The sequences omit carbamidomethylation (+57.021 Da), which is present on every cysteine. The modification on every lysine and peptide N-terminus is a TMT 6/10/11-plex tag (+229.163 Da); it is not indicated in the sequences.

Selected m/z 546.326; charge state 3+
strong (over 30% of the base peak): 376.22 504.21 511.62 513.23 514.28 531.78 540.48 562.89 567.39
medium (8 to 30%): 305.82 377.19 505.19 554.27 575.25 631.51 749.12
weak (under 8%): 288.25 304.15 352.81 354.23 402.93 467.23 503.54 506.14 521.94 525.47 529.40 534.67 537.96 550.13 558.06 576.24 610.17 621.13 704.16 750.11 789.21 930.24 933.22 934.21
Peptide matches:
1) VLAPPPEEAQK	secure
Modifications: only the fixed ones
Chemical formula: C69[13C]8H127N15[15N]2O21
Calculated monoisotopic mass: 1635.9602 Da
Share of listed intensity explained: 75%
Bond coverage: 7 of 10
Protein match: Nuclear receptor-binding protein 2 (Nrbp2, Q91V36)
Precursor neutral mass: 1635.956 Da
Order not fixed by the main ion series: V1-A3, P6-E7
Peak identities: 288.25 y3++; 305.82 b4++; 354.23 b5++; 376.22 y1; 377.19 y1 isotope; 467.23 b7++; 504.21 y2; 505.19 y2 isotope; 513.23 b3; 531.78 b8++; 540.48 precursor-H2O+++; 554.27 y8-NH3++ or y8-H2O++; 562.89 y8++; 567.39 b9++; 575.25 y3; 576.24 y3 isotope; 610.17 b4; 631.51 b10++; 704.16 y4

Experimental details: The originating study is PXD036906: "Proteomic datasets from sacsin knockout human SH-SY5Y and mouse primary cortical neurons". Sampled organism(s): Mus musculus. The digest was prepared with trypsin. Fragmentation | CID. Fragments were measured at unit resolution, so match them within 0.5 m/z.